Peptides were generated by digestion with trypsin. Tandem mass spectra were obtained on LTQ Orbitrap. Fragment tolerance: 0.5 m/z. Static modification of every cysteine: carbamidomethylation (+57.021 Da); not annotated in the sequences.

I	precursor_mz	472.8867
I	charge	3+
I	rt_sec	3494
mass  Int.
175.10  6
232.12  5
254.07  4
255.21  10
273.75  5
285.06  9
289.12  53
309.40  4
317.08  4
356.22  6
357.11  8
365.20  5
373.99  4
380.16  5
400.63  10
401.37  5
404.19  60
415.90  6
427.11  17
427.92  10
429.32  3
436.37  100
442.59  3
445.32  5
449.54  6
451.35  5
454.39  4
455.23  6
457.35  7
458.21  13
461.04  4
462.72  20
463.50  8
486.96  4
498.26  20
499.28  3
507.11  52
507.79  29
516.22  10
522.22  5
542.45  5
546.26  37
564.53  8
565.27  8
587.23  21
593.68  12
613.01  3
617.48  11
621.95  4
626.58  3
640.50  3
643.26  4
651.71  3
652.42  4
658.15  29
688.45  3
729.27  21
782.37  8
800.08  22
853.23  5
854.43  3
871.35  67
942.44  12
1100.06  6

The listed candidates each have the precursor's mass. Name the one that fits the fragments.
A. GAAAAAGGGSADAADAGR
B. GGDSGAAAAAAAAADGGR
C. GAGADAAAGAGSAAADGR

Final answer: B, GGDSGAAAAAAAAADGGR. How many b and y ions match? 4 for A, 26 for B and 2 for C.

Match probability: 99%
Annotated peaks:
mz,ion
436.37,b(12)^2
871.35,b(12)
404.19,y(4)
289.12,y(3)
507.11,b(14)^2
546.26,y(6)
658.15,b(9)
729.27,b(10)
587.23,b(8)
498.26,b(14)-H2O^2 or b(7)-H2O
462.72,b(13)-H2O^2
427.11,b(6)-H2O
458.21,y(5)-NH3
942.44,b(13)
617.48,y(7)
400.63,b(11)^2
516.22,b(7)
782.37,b(11)-H2O
175.10,y(1)
415.90,y(10)^2
451.35,y(11)^2
522.22,y(13)^2
273.75,y(6)^2
365.20,b(10)^2
232.12,y(2)
380.16,y(9)^2
373.99,b(5)
317.08,b(4)
621.95,b(17)^2
486.96,y(12)^2
651.71,y(16)^2
688.45,y(8)